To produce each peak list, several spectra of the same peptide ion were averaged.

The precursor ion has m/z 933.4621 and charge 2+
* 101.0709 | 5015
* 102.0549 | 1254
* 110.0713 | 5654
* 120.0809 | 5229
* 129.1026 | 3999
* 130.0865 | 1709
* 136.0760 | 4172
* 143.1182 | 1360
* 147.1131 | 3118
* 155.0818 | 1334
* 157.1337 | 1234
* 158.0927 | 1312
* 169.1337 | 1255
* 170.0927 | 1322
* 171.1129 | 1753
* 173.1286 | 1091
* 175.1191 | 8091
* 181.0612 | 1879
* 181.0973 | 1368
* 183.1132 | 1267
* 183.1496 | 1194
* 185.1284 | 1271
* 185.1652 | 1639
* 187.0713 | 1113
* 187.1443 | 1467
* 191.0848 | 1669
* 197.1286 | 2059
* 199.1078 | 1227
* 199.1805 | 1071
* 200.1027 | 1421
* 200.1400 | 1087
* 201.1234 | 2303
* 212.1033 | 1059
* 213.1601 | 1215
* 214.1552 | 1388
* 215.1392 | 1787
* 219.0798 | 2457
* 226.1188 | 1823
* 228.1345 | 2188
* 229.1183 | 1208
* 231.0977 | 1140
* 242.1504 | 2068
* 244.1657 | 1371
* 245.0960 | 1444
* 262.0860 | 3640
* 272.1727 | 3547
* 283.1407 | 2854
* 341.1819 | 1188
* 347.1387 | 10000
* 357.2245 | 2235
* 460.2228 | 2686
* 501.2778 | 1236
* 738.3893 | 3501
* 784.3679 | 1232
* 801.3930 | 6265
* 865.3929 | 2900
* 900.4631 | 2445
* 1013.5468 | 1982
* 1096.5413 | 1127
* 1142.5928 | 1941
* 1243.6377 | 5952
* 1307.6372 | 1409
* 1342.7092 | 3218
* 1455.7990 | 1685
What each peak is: y1 175.1191 | y7 865.3929 | y11 1307.6372 | b2 219.0798 | b3 347.1387 | b4 460.2228 | y1-NH3 158.0927 | y7-CH4SO 801.3930 | y8-CH4SO 900.4631 | y9-CH4SO 1013.5468 | y10-CH4SO 1142.5928 | y11-CH4SO 1243.6377 | y12-CH4SO 1342.7092 | y13-CH4SO 1455.7990 | b2-CH4SO 155.0818 | b3-CH4SO 283.1407 | a2 191.0848 | imm. Q 101.0709 | imm. E 102.0549
Sequences that fit:
- M[Oxidation]AQLVTELVPTM[Oxidation]DMVR, 55%
- M[Oxidation]AQLVTELVPTMDM[Oxidation]VR, 35%
Localization is not certain.
Source protein: Glutamate-1-semialdehyde 2,1-aminomutase (hemL, P23893) | Protein positions: 95-110 | Species: Escherichia coli

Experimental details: The sample was sourced from Escherichia coli. How were the ions fragmented? By HCD.